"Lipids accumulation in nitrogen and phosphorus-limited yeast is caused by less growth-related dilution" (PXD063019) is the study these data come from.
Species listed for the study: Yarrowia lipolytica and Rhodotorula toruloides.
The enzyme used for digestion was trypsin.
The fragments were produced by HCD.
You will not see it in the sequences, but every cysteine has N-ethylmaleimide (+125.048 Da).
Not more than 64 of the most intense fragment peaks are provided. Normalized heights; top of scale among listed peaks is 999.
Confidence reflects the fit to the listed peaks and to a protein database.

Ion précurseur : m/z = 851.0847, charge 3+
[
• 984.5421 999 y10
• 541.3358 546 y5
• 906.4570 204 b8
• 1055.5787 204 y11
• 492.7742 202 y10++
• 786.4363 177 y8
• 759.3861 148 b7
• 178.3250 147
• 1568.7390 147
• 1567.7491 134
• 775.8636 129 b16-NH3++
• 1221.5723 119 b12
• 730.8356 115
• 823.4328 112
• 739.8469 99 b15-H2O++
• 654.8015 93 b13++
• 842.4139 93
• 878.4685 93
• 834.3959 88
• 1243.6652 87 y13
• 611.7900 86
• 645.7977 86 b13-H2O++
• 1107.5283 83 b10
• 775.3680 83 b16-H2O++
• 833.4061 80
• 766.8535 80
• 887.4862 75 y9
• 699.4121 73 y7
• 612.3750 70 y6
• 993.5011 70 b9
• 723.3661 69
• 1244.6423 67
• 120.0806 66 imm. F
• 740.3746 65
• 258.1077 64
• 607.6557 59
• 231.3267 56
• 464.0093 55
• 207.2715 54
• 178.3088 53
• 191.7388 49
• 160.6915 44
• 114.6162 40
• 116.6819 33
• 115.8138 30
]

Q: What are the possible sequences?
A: RPSLSSMFSNGGSSTAPTSSAPPSIK
Match confidence: 99%

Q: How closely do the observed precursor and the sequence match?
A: Since the calculated m/z is 851.0867, the error works out to -2.4 ppm.

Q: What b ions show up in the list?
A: b7, b8, b9, b10, b12 and b13.

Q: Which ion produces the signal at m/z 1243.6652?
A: mz=1243.6652; ion=y13; description=the last 13 residues (STAPTSSAPPSIK), charge 1+

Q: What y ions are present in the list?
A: y5, y6, y7, y8, y9, y10, y11 and y13.